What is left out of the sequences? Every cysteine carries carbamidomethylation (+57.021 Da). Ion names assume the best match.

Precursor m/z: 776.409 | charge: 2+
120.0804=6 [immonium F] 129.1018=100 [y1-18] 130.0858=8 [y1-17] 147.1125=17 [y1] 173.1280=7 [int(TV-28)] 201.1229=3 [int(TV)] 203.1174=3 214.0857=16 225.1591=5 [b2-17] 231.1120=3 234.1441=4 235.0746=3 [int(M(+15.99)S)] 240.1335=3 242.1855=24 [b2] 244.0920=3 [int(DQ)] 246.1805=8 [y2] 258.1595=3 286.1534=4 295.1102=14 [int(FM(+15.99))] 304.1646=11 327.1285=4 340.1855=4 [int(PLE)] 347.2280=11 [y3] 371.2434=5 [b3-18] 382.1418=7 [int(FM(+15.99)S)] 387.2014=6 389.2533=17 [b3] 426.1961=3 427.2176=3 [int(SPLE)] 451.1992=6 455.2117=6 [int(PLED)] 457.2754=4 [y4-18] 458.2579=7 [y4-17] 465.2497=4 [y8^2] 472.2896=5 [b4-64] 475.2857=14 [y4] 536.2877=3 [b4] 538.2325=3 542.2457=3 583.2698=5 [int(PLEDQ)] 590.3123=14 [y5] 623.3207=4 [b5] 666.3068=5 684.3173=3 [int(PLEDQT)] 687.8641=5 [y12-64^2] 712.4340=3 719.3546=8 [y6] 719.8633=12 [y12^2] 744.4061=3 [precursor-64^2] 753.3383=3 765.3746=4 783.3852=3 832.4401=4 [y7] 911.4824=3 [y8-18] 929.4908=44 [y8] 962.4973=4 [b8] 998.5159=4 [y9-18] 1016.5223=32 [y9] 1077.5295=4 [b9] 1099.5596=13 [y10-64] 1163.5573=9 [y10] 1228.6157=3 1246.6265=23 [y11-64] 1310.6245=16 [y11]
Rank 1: LKFM(+15.99)SPLEDQTVK
Reliability: 99%
Modified residues: oxidation on M4; Formula: C69H114N16O22S; Bonds covered: 12 of 12; Order taken from the database: none

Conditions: Sample organism: Homo sapiens. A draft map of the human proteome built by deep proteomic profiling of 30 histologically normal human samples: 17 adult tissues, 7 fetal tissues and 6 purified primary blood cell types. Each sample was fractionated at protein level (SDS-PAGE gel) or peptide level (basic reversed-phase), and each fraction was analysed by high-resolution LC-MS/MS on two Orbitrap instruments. Conditions of this sample: clinical group: histologically normal; time: fetal; material: heart; extract: basic reversed-phase peptide fractionation; method: basic reversed-phase fractionation, LTQ Orbitrap Elite; fraction: 27. Proteolytic enzyme: trypsin. Fragment ions were generated by HCD.